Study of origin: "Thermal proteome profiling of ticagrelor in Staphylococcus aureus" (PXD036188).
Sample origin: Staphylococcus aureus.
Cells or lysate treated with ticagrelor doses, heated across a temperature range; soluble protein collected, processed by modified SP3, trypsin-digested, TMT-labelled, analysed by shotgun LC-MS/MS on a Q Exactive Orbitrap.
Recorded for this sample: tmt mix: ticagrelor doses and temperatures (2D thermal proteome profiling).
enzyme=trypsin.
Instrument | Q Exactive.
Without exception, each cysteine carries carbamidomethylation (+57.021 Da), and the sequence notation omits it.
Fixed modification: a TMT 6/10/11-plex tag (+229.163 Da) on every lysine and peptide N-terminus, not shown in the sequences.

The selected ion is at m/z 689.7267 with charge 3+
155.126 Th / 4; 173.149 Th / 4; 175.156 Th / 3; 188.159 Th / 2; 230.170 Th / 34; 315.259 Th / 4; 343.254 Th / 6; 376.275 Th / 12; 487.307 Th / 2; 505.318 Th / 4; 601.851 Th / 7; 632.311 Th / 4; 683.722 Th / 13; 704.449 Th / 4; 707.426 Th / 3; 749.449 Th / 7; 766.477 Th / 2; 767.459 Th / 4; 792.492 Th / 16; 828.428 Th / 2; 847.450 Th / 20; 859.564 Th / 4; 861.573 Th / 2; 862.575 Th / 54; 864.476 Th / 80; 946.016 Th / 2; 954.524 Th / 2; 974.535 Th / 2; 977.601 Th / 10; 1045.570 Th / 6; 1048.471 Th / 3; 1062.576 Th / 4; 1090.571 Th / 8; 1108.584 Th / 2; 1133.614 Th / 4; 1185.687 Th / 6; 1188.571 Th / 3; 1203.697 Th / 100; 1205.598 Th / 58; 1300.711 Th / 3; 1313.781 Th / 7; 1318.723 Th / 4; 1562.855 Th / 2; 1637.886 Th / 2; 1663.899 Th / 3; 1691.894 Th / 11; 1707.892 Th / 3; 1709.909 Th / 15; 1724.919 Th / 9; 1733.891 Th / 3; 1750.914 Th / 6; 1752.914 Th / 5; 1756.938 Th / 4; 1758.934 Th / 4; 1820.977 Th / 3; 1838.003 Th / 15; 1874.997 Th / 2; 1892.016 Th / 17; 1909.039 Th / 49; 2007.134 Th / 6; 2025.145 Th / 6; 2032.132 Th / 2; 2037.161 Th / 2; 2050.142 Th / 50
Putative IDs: {"LSYRDPEDKEK": "high"}
Modified residues: only the fixed ones; Molecular formula: C83[13C]12H154N19[15N]3O28; Precursor mass error: -1.6 ppm; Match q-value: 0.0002; Source protein: Threonine--tRNA ligase (thrS, P67584); Position in protein: 422-432; Species: Staphylococcus aureus; Neutral mass: 2066.158 Da; Order not shown by the fragments: Y3-R4, P6-E7
Identified fragments: 376.275 -> y1, 505.318 -> y2, 862.575 -> y3, 977.601 -> y4, 1203.697 -> y6, 1318.723 -> y7, 1637.886 -> y9, 1724.919 -> y10, 343.254 -> b1, 749.449 -> b4, 864.476 -> b5, 1090.571 -> b7, 1205.598 -> b8, 1562.855 -> b9, 1691.894 -> b10, 487.307 -> y2-H2O, 1185.687 -> y6-H2O, 1300.711 -> y7-H2O, 1707.892 -> y10-NH3, 847.450 -> b5-NH3, 1188.571 -> b8-NH3, 315.259 -> a1, 1062.576 -> a7, 1663.899 -> a10, 683.722 -> prec-H2O 3+, 828.428 -> internal PEDKE, 230.170 -> cleaved tag